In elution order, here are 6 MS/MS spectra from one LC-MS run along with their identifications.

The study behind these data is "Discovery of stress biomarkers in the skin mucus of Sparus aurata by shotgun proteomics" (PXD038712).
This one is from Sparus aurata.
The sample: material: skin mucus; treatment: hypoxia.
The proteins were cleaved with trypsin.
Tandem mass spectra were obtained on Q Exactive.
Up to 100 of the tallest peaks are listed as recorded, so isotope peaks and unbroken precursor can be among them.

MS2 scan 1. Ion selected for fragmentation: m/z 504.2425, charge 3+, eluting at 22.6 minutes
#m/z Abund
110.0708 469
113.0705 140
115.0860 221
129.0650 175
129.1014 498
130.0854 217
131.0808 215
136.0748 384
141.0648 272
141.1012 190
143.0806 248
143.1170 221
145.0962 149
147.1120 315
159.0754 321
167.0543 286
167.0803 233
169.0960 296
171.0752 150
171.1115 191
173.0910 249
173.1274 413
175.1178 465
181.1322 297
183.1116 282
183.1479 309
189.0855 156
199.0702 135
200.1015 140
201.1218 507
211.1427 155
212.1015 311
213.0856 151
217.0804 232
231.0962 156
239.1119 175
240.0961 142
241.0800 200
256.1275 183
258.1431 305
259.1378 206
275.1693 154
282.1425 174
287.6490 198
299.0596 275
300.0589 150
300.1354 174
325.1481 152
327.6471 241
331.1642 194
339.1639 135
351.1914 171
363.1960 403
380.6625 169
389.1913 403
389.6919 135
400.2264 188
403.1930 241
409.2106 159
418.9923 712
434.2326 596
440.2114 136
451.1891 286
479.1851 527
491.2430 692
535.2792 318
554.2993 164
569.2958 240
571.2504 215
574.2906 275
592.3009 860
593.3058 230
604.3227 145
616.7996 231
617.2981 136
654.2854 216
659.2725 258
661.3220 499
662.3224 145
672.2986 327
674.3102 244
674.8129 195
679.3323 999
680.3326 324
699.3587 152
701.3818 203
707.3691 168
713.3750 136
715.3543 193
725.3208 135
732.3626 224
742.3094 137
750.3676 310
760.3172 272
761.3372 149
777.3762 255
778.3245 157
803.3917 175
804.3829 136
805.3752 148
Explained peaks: 175.1178 is y1; 256.1275 is internal-PAS; 259.1378 is y5-H2O^2; 287.6490 is y6-H2O^2; 300.1354 is b3; 331.1642 is y7-H2O^2; 363.1960 is y3; 434.2326 is y4; 535.2792 is y5; 571.2504 is b6-H2O; 574.2906 is y6-H2O; 592.3009 is y6; 593.3058 is y6 M+1; 661.3220 is y7-H2O; 662.3224 is y7-H2O M+1; 672.2986 is b7-H2O; 679.3323 is y7; 680.3326 is y7 M+1; 732.3626 is y8-H2O; 750.3676 is y8; 761.3372 is b8; 803.3917 is y9-H2O; 804.3829 is y9-NH3
Peptide call: MPASTTTAASGTATSR
Probability correct: 0.99
Modified residues: none
Precursor neutral mass: 1509.706 Da

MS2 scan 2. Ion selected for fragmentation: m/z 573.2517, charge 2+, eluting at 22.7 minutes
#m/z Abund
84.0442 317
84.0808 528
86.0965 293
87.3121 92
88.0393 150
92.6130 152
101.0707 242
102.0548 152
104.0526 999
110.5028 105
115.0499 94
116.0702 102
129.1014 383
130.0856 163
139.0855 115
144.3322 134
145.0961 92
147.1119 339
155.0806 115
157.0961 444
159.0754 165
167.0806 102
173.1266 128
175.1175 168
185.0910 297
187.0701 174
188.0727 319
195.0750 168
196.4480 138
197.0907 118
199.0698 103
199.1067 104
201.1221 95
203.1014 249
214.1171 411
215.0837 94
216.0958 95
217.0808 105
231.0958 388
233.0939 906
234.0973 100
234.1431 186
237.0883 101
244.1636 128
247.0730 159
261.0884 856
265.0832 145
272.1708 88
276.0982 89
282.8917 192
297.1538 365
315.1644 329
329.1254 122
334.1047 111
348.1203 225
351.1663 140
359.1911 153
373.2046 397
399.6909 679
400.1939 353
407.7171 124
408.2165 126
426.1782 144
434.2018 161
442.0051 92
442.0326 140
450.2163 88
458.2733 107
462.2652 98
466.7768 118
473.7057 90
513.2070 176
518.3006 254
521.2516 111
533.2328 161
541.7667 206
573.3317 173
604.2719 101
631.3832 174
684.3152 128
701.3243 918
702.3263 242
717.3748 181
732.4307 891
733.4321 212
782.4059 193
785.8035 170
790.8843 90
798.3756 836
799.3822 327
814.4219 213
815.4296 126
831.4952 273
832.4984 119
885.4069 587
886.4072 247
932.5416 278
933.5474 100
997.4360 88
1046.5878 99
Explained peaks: 84.0442 is E-H2O immonium; 84.0808 is K-NH3 immonium; 102.0548 is E immonium; 104.0526 is M immonium; 129.1014 is y1-H2O; 130.0856 is y1-NH3; 147.1119 is y1; 233.0939 is a2; 234.0973 is a2 M+1; 261.0884 is b2; 329.1254 is internal-PAC[+57.0215]; 348.1203 is b3; 351.1663 is y6^2; 373.2046 is y3; 399.6909 is y7^2; 400.1939 is y7^2 M+1; 426.1782 is internal-PPAC[+57.0215]; 434.2018 is y8-H2O^2; 533.2328 is y4; 604.2719 is y5; 701.3243 is y6; 702.3263 is y6 M+1; 798.3756 is y7; 799.3822 is y7 M+1; 885.4069 is y8; 886.4072 is y8 M+1
Peptide call: MESPPAC[+57.0215]PEK
Probability correct: 0.99
Modified residues: carbamidomethylation on C7
Precursor neutral mass: 1144.489 Da
Probable co-eluting peptide: VNTVTITNRK (2+, m/z 573.34): 214.1171 is b2; 315.1644 is b3; 518.3006 is y4; 631.3832 is y5; 732.4307 is y6; 831.4952 is y7; 932.5416 is y8; 1046.5878 is y9

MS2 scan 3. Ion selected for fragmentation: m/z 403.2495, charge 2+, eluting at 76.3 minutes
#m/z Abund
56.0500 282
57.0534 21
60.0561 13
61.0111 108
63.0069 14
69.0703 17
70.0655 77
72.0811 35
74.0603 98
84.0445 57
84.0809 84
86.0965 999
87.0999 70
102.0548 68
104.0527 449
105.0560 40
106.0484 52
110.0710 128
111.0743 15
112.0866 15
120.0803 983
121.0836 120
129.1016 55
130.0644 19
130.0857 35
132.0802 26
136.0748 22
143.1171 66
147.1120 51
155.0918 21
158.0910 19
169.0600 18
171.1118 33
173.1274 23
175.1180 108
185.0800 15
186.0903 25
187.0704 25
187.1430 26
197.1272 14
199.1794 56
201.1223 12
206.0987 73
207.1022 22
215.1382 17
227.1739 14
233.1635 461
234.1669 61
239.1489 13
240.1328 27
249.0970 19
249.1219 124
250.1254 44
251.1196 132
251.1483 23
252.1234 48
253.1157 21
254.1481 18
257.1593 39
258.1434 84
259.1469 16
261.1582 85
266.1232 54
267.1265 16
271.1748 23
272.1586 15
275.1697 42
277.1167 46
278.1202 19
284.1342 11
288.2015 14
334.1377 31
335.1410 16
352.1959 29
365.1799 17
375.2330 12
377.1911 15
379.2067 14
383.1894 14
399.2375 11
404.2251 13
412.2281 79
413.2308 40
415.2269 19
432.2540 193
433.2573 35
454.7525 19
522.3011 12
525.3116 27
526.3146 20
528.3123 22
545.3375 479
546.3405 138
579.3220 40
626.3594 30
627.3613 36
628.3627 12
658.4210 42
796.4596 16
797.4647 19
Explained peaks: 86.0965 is L/I immonium; 87.0999 is L/I immonium M+1; 112.0866 is R-NH3 immonium; 120.0803 is F immonium; 121.0836 is F immonium M+1; 143.1171 is internal-IG-CO; 158.0910 is y1-NH3; 171.1118 is internal-IG; 173.1274 is internal-SI-CO; 175.1180 is y1; 199.1794 is internal-II-CO; 201.1223 is internal-SI; 227.1739 is internal-II; 233.1635 is a2; 234.1669 is a2 M+1; 240.1328 is internal-IGS-H2O; 258.1434 is internal-IGS; 259.1469 is internal-IGS M+1; 261.1582 is b2; 271.1748 is y2-NH3; 288.2015 is y2; 375.2330 is y3; 415.2269 is y4-NH3; 432.2540 is y4; 433.2573 is y4 M+1; 528.3123 is y5-NH3; 545.3375 is y5; 546.3405 is y5 M+1; 658.4210 is y6
Peptide call: FIIGSIR
Probability correct: 0.95
Modified residues: none
Precursor neutral mass: 804.484 Da

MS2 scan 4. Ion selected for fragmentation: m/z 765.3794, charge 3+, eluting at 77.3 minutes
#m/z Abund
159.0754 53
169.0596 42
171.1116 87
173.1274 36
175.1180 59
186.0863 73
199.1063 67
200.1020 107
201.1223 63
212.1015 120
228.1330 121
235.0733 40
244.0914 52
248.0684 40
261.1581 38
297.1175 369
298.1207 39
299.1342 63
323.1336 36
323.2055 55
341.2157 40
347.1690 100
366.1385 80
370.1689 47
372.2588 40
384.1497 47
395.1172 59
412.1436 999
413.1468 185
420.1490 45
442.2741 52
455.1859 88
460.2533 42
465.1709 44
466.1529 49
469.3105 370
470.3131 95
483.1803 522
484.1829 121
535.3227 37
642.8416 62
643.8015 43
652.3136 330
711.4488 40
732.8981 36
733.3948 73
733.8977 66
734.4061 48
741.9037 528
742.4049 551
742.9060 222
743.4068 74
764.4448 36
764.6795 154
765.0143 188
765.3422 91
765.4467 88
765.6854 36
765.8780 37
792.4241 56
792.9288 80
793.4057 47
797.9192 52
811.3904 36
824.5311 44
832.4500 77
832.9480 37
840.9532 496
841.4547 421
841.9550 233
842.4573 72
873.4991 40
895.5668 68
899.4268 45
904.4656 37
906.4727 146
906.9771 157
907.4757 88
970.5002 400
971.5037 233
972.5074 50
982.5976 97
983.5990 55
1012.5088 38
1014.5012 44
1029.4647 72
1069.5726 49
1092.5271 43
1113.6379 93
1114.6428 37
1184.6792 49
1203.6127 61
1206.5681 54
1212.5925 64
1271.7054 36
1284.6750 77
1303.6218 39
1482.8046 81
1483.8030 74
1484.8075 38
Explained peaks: 159.0754 is internal-SA; 169.0596 is b2; 171.1116 is internal-PT-CO; 186.0863 is internal-GQ; 199.1063 is internal-PT; 212.1015 is internal-PN; 228.1330 is internal-LN; 244.0914 is internal-QD; 297.1175 is b3; 298.1207 is b3 M+1; 299.1342 is internal-PNS; 323.2055 is internal-KPP; 370.1689 is internal-PNSA; 372.2588 is y3; 384.1497 is a4; 395.1172 is b4-NH3; 412.1436 is b4; 413.1468 is b4 M+1; 455.1859 is a5; 465.1709 is b5-H2O; 466.1529 is b5-NH3; 469.3105 is y4; 470.3131 is y4 M+1; 483.1803 is b5; 484.1829 is b5 M+1; 711.4488 is y6; 732.8981 is y14-H2O^2; 733.3948 is y14-NH3^2; 733.8977 is y14-NH3^2 M+1; 734.4061 is y14-NH3^2 M+2; 741.9037 is y14^2; 742.4049 is y14^2 M+1; 742.9060 is y14^2 M+2; 743.4068 is y14^2 M+3; 792.4241 is y15^2; 792.9288 is y15^2 M+1; 824.5311 is y7; 840.9532 is y16^2; 841.4547 is y16^2 M+1; 841.9550 is y16^2 M+2; 842.4573 is y16^2 M+3; 895.5668 is y8; 906.4727 is y17^2; 906.9771 is y17^2 M+1; 907.4757 is y17^2 M+2; 982.5976 is y9; 983.5990 is y9 M+1; 1113.6379 is y10; 1114.6428 is y10 M+1; 1184.6792 is y11; 1271.7054 is y12; 1482.8046 is y14; 1483.8030 is y14 M+1; 1484.8075 is y14 M+2
Peptide call: [-17.0265]-QGQDAMPTPNSAMSALNKPPKK
Probability correct: 0.99
Modified residues: cyclisation to pyroglutamate on the N-terminus
Precursor neutral mass: 2293.116 Da

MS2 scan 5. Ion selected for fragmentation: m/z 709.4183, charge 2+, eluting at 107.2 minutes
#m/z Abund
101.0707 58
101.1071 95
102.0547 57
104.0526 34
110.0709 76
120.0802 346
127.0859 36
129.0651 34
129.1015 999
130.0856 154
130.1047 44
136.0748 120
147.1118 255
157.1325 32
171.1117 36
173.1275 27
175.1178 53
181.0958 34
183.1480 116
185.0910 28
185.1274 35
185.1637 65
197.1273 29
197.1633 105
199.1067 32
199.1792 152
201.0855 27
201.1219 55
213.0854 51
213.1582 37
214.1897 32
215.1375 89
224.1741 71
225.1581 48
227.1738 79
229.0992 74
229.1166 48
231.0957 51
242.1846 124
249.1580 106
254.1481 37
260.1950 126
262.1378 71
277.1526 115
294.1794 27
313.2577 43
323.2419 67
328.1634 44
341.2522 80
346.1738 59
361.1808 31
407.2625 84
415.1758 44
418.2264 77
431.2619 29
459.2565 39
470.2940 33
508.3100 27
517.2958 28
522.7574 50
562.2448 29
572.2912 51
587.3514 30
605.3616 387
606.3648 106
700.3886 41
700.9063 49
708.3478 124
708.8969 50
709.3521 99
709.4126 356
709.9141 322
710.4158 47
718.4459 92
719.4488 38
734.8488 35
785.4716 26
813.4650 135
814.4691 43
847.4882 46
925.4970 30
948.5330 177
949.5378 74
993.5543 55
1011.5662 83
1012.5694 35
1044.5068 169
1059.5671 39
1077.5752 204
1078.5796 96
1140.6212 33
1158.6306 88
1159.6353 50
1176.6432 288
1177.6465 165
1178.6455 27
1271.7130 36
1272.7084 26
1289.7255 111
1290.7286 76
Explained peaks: 101.1071 is a1; 102.0547 is E immonium; 120.0802 is F immonium; 129.1015 is y1-H2O; 130.0856 is y1-NH3; 130.1047 is y1-H2O M+1; 147.1118 is y1; 171.1117 is internal-PT-CO; 181.0958 is internal-PT-H2O; 185.1637 is internal-LV-CO; 199.1067 is internal-PT; 201.1219 is internal-VE-CO; 213.0854 is internal-ET-H2O; 213.1582 is internal-LV; 214.1897 is a2; 224.1741 is b2-H2O; 225.1581 is b2-NH3; 229.1166 is internal-VE; 231.0957 is internal-ET; 242.1846 is b2; 260.1950 is y2; 313.2577 is a3; 323.2419 is b3-H2O; 328.1634 is internal-PTF-H2O; 341.2522 is b3; 346.1738 is internal-PTF; 407.2625 is y3; 459.2565 is internal-LPTF; 470.2940 is b4; 508.3100 is y4; 587.3514 is y5-H2O; 605.3616 is y5; 606.3648 is y5 M+1; 700.3886 is b6; 700.9063 is precursor-NH3^2; 709.4126 is precursor^2; 709.9141 is precursor^2 M+1; 710.4158 is precursor^2 M+2; 718.4459 is y6; 719.4488 is y6 M+1; 785.4716 is a7; 813.4650 is b7; 814.4691 is b7 M+1; 847.4882 is y7; 948.5330 is y8; 949.5378 is y8 M+1; 993.5543 is b9-H2O; 1011.5662 is b9; 1012.5694 is b9 M+1; 1059.5671 is y9-H2O; 1077.5752 is y9; 1078.5796 is y9 M+1; 1140.6212 is b10-H2O; 1158.6306 is b10; 1159.6353 is b10 M+1; 1176.6432 is y10; 1177.6465 is y10 M+1; 1178.6455 is y10 M+2; 1271.7130 is b11; 1272.7084 is b11 M+1; 1289.7255 is y11; 1290.7286 is y11 M+1
Peptide call: KLVETELPTFLK
Probability correct: 0.99
Modified residues: none
Precursor neutral mass: 1416.822 Da

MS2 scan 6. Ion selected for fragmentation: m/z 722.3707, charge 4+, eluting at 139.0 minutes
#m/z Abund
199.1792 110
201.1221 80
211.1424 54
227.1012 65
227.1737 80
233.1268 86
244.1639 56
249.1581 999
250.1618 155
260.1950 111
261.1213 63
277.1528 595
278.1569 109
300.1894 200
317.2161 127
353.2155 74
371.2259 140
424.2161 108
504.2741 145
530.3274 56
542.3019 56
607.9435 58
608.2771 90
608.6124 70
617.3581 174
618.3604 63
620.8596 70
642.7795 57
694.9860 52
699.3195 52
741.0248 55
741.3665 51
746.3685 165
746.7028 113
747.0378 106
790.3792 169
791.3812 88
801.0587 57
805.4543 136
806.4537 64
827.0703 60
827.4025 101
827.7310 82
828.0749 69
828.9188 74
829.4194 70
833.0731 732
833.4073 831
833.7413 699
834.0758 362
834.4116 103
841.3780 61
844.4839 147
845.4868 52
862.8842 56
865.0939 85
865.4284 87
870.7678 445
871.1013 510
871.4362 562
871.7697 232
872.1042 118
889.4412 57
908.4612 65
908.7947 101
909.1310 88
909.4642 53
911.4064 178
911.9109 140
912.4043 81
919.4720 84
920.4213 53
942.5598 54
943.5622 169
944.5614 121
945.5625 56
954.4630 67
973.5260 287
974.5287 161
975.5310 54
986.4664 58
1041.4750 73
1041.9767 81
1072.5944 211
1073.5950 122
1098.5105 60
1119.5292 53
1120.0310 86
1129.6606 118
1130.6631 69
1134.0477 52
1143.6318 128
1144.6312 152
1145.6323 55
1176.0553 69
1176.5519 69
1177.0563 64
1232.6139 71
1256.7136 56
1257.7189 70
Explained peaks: 249.1581 is a2; 250.1618 is a2 M+1; 260.1950 is y2; 277.1528 is b2; 278.1569 is b2 M+1; 300.1894 is y3-NH3; 317.2161 is y3; 530.3274 is y5; 746.3685 is y20^3; 746.7028 is y20^3 M+1; 747.0378 is y20^3 M+2; 805.4543 is y7; 806.4537 is y7 M+1; 828.9188 is y15^2; 829.4194 is y15^2 M+1; 833.0731 is y22^3; 833.4073 is y22^3 M+1; 833.7413 is y22^3 M+2; 834.0758 is y22^3 M+3; 870.7678 is y23^3; 871.1013 is y23^3 M+1; 871.4362 is y23^3 M+2; 871.7697 is y23^3 M+3; 908.4612 is y24^3; 908.7947 is y24^3 M+1; 909.1310 is y24^3 M+2; 909.4642 is y24^3 M+3
Peptide call: YILPYPPDRDDRGDAHTVFQNVGLK
Probability correct: 0.90
Modified residues: none
Precursor neutral mass: 2885.454 Da